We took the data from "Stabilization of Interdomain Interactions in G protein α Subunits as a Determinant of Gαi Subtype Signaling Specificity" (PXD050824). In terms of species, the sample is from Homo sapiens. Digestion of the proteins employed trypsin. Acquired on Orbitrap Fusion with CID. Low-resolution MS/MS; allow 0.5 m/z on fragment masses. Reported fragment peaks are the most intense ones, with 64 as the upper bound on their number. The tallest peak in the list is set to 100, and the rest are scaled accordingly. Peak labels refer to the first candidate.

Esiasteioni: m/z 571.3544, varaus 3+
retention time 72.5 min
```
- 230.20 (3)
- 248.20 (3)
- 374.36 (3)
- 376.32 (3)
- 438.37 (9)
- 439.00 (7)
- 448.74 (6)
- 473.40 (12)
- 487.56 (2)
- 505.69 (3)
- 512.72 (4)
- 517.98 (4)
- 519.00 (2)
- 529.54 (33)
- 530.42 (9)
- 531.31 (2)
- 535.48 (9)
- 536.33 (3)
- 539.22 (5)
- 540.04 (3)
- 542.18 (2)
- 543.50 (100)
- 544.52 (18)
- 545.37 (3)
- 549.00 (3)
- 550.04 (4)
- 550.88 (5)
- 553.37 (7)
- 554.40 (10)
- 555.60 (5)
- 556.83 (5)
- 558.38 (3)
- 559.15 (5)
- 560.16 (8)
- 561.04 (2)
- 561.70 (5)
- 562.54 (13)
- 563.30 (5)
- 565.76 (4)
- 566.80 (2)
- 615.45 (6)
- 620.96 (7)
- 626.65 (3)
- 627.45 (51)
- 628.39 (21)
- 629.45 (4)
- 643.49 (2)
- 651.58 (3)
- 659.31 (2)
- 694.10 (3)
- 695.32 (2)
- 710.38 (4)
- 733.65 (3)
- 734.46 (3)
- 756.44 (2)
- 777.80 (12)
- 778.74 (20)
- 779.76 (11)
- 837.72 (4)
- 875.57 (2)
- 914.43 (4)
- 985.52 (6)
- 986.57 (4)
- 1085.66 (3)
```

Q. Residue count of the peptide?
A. 9 amino acid residues.

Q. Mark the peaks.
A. y_1+ +K[+229.1629] = 376.32, y_2+ +P = 473.40, y_4+ +PG = 627.45, y_6+ +PL = 837.72, b_3+ +[+229.1629]-C[+57.0215]K[+229.1629]Q = 875.57, b_3++ = 438.37, b_5+ +PL = 1085.66, b_5++ = 543.50, y_4+ isotope = 628.39

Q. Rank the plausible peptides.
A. [+229.1629]-C[+57.0215]K[+229.1629]QPLPGPK[+229.1629]
How sure: confident

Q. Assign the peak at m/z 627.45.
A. The ion y_4+ gives the peak at m/z 627.45; it corresponds to the last 4 residues (PGPK), charge 1+.

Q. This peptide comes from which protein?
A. CNK3/IPCEF1 fusion protein (CNK3/IPCEF1, G9CGD6), residues 371 to 379; it is shared, with other genes numbering 1.